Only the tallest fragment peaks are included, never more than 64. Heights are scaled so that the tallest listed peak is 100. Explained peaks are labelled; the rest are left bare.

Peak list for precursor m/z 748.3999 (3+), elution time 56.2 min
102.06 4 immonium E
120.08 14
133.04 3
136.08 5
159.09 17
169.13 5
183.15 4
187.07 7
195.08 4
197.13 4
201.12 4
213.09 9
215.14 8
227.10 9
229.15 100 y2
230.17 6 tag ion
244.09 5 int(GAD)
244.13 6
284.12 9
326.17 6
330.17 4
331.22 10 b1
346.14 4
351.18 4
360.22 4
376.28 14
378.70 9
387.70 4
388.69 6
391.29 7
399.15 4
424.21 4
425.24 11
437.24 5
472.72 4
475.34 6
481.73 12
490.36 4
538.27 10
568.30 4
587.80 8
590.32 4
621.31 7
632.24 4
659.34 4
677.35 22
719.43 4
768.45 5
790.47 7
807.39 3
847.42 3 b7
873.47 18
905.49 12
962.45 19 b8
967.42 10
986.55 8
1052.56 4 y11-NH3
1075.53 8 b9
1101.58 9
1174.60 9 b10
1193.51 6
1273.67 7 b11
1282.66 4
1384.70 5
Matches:
1) [TMT6plex]-TPGSM[Oxidation]GADIVVGEGQSLGLPL	85%
2) none of these	15%
Molecular formula: C94[13C]4H164N23[15N]O33S
Calculated mass: 2242.1718 Da
Error: +2.7 ppm
Bonds covered: 7 of 20
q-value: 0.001
Source protein: Probable glycine dehydrogenase (decarboxylating) subunit 1 (gcvPA, A0A6P1ZF21)
Protein positions: 246-266
Organism: Oceanidesulfovibrio marinus
Termini: one end was not made by the enzyme
Stretches of unproven order: P2-A7, G12-L19, P20-L21

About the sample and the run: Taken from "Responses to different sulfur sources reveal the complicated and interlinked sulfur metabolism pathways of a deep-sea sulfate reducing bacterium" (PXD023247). The sample was prepared from Oceanidesulfovibrio marinus. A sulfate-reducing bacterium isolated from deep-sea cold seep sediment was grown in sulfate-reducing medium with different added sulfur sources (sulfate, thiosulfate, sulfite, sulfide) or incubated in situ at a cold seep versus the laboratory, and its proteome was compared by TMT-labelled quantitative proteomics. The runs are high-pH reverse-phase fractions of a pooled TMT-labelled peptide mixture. Sample details: run type: fraction series; strain: CS1; material: cells. The peptides come from proteins digested with trypsin. Fragmentation was carried out by HCD, with Q Exactive Plus as the instrument.